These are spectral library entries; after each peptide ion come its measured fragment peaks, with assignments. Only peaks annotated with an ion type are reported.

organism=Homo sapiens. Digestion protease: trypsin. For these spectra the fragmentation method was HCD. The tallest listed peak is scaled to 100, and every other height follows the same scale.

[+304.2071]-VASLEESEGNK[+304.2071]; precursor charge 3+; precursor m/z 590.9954
(189.087, 13) [int ES-CO]
(199.071, 18) [int ES-H2O]
(217.081, 17) [int ES]
(241.081, 13) [int EE-H2O]
(259.092, 14) [int EE]
(305.213, 62) [tag ion]
(376.287, 15) [a1]
(404.282, 42) [b1]
(451.318, 100) [y1]
(475.318, 38) [b2]
(544.339, 41) [b3-H2O]
(548.338, 8) [y2-NH3]
(562.350, 91) [b3]
(565.361, 23) [y2]
(605.355, 13) [y3-NH3]
(622.382, 75) [y3]
(647.439, 15) [a4]
(657.423, 17) [b4-H2O]
(675.434, 85) [b4]
(751.424, 16) [y4]
(776.480, 7) [a5]
(804.476, 70) [b5]
(838.455, 10) [y5]
(933.517, 20) [b6]
(1002.540, 10) [b7-H2O]
Probability: 99%

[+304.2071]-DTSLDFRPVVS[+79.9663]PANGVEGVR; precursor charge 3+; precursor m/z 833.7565
(120.080, 9) [immonium F]
(157.108, 2) [y1-H2O]
(158.092, 6) [y1-NH3]
(169.133, 5) [int PV-CO]
(175.118, 19) [y1]
(197.128, 3) [int PV]
(304.176, 6) [int FR]
(314.182, 3) [y3-NH3]
(331.208, 17) [y3]
(420.240, 7) [b1]
(521.287, 2) [b2]
(570.303, 9) [b7++]
(608.319, 4) [b3]
(616.339, 4) [y6]
(713.355, 2) [y7-NH3]
(717.896, 3) [b10++]
(721.403, 4) [b4]
(730.381, 3) [y7]
(752.407, 23) [b11-H3PO4++]
(752.909, 23) [b11-H3PO4++ isotope]
(783.428, 42) [y15-H3PO4++]
(783.929, 46) [y15-H3PO4++ isotope]
(801.094, 50) [parent-H3PO4+++]
(801.429, 100) [parent-H3PO4+++ isotope]
(828.084, 3) [parent-NH3+++]
(836.429, 45) [b5]
(898.470, 42) [y9]
(967.492, 4) [y10-H3PO4]
(991.524, 5) [y19-H3PO4++]
(992.024, 11) [y19-H3PO4++ isotope]
(1036.035, 2) [b17-H3PO4++]
(1066.559, 7) [y11-H3PO4]
(1122.574, 13) [b7-NH3]
(1262.679, 16) [y13-H3PO4]
Probability: 99%